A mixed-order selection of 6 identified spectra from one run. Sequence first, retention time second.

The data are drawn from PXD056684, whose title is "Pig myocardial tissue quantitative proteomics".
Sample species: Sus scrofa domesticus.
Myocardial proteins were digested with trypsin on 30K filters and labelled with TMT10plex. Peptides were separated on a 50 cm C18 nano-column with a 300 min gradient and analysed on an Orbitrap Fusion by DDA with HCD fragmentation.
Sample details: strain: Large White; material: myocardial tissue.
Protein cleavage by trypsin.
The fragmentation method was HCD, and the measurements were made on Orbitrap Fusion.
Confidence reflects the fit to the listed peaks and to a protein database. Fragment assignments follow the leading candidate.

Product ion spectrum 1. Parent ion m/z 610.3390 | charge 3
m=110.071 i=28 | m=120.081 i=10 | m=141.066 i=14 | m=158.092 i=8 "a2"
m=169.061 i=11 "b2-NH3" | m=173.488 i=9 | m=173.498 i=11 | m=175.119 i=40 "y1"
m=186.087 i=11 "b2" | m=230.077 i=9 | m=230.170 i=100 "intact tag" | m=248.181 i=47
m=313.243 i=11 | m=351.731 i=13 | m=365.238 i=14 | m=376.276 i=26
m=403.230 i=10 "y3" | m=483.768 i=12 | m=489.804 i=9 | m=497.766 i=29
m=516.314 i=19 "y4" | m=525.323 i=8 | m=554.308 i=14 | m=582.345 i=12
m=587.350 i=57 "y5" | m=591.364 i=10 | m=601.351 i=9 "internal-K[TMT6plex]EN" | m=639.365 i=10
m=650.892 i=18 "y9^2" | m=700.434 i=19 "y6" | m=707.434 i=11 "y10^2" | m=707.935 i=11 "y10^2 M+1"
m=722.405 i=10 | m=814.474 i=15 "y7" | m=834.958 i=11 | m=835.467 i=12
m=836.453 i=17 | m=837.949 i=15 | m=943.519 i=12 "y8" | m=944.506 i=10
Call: ANDDLK[TMT6plex]ENIAIVER 0.99
Retention time: 77.9 min

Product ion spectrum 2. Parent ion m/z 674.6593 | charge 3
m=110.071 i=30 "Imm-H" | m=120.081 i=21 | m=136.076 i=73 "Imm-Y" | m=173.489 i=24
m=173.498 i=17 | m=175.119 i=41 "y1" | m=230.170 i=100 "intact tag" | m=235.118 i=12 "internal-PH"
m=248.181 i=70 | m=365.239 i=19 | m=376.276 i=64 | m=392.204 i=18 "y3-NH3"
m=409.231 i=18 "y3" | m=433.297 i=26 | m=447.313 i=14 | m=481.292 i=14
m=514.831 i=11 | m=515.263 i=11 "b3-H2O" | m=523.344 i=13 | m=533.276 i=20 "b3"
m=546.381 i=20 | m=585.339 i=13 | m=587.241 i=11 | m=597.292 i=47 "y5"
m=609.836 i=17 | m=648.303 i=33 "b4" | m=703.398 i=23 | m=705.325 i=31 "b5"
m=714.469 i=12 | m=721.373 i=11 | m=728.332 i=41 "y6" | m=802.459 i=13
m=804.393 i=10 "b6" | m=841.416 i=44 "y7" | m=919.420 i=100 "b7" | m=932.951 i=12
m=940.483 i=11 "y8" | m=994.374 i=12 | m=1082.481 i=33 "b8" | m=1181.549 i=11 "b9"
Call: [TMT6plex]-SSEN[Deamidated]GVDYVIMGMPHR 0.99
Retention time: 113.1 min

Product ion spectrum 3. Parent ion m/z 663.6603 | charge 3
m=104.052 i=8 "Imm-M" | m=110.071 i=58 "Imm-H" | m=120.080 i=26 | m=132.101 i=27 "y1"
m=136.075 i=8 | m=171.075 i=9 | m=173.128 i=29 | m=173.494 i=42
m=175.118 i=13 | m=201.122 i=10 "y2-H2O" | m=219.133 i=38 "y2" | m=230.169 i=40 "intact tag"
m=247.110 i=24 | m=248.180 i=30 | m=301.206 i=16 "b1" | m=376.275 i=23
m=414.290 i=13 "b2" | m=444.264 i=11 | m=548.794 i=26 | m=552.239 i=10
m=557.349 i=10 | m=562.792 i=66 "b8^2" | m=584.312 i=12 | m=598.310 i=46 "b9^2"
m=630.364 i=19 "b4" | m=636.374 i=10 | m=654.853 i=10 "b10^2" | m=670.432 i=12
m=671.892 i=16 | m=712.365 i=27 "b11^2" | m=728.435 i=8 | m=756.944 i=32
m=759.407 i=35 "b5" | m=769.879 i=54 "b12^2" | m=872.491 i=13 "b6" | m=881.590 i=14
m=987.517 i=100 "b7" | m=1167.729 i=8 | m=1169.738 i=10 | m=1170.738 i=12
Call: [TMT6plex]-AISEELDHALN[Deamidated]DMTSI 0.98
Retention time: 243.9 min

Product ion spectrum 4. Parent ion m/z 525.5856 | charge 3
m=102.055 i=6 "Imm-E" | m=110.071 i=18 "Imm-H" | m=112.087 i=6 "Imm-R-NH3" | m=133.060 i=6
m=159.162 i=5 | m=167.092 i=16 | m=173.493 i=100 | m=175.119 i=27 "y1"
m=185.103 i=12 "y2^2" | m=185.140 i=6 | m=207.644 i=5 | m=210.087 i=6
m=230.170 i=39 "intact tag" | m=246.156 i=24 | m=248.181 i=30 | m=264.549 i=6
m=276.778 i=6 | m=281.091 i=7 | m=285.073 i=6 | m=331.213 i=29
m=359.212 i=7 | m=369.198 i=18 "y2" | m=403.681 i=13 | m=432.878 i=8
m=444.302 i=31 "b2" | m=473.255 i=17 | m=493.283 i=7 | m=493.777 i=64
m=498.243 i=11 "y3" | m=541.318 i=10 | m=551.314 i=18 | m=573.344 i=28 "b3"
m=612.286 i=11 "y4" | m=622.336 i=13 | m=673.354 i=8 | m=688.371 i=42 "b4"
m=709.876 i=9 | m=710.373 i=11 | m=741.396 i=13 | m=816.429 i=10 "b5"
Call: [TMT6plex]-TLEDQM[Oxidation]NEH[Carbamidomethyl]R 0.90
Retention time: 15.5 min

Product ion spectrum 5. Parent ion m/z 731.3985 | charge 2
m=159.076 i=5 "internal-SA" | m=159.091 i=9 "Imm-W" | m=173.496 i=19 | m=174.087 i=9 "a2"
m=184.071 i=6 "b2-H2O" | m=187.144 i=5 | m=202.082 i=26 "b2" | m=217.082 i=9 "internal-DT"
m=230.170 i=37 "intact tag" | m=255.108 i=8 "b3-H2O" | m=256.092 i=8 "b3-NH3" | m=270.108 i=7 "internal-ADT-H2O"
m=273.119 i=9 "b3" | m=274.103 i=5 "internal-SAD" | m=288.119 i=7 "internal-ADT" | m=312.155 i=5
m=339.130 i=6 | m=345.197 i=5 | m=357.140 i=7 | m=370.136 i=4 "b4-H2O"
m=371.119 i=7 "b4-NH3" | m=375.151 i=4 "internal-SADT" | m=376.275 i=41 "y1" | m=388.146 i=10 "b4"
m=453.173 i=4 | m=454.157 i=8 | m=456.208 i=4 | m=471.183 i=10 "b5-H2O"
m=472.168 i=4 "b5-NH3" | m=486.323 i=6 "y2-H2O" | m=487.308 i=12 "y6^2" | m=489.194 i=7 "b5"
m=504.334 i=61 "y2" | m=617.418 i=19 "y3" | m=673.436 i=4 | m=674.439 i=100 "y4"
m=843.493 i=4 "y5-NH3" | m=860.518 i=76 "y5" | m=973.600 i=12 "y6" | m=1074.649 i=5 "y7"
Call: NSADTLWGIQK[TMT6plex] 0.99
Retention time: 98.7 min

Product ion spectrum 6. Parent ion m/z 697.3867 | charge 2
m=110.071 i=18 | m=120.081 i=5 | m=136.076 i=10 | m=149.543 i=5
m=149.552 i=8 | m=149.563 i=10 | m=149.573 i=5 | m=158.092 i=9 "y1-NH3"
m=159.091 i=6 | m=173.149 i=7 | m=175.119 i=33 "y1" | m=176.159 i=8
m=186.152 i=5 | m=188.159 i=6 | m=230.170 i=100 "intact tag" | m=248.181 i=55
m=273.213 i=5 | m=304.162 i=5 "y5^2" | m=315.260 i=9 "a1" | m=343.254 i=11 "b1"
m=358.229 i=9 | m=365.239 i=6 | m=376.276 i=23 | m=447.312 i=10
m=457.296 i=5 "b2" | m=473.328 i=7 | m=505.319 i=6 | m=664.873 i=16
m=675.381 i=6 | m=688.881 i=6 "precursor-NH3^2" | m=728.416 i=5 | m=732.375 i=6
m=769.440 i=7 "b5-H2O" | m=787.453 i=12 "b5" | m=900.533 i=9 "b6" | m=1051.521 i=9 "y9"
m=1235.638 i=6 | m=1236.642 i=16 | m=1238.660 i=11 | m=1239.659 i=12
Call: [TMT6plex]-LNQTTLMSTR 0.99
Retention time: 66.1 min